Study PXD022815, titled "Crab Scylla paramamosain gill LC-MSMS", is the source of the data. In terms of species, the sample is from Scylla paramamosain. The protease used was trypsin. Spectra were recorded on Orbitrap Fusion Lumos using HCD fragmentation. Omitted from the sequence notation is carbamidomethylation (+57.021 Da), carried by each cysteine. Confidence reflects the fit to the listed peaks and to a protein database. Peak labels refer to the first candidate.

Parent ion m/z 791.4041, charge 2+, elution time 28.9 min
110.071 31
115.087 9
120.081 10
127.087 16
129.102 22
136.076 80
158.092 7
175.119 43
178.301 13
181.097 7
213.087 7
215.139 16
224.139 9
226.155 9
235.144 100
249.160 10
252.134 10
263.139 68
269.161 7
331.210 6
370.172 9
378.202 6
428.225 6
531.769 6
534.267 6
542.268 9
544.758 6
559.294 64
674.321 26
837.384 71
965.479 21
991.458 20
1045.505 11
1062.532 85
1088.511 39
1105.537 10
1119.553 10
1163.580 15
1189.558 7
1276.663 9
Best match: unknown
Neutral mass: 1580.794 Da